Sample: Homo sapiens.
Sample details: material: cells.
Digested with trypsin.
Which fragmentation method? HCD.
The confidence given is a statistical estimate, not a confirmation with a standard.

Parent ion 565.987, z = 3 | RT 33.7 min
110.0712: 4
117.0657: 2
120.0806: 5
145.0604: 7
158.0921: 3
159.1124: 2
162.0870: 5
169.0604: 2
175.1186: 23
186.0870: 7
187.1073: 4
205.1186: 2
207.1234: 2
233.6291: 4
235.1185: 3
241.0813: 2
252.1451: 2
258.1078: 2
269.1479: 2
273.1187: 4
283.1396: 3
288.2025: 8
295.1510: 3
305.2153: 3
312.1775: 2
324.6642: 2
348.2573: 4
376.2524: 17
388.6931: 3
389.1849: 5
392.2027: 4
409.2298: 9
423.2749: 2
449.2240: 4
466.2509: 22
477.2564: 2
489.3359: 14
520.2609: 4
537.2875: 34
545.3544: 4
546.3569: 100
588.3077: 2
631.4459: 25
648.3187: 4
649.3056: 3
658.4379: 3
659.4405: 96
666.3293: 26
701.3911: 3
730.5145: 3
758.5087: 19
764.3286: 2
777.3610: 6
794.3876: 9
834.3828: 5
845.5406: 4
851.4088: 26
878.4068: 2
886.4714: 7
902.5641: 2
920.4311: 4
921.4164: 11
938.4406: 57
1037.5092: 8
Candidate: [TMTpro]-ALGLVSGQEAGPHR (prob. 0.99)
Explained intensity: 92% | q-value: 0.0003 | From protein: Lysine-specific demethylase 5C (KDM5C, P41229) | Location: 829-842 | Stretches of unproven order: none
Fragment annotation: H immonium 110.0712 | internal SG-CO 117.0657 | internal SG 145.0604 | y1-NH3 158.0921 | internal VS-CO 159.1124 | y1 175.1186 | internal GQ 186.0870 | internal VS 187.1073 | y3++ 205.1186 | internal PH-CO 207.1234 | y4++ 233.6291 | internal PH 235.1185 | internal QE 258.1078 | y5++ 269.1479 | internal SGQ 273.1187 | y2-NH3 295.1510 | tag ion 305.2153 | y2 312.1775 | y6-H2O++ 324.6642 | a1 348.2573 | b1 376.2524 | y7-H2O++ 388.6931 | y7-NH3++ 389.1849 | y3-NH3 392.2027 | y3 409.2298 | y4-NH3 449.2240 | y4 466.2509 | b2 489.3359 | y5-NH3 520.2609 | y5 537.2875 | b3 546.3569 | a4 631.4459 | y6-H2O 648.3187 | y6-NH3 649.3056 | b4 659.4405 | y6 666.3293 | a5 730.5145 | b5 758.5087 | y7-NH3 777.3610 | y7 794.3876 | y8-NH3 834.3828 | b6 845.5406 | y8 851.4088 | b7 902.5641 | y9-H2O 920.4311 | y9-NH3 921.4164 | y9 938.4406 | y10 1037.5092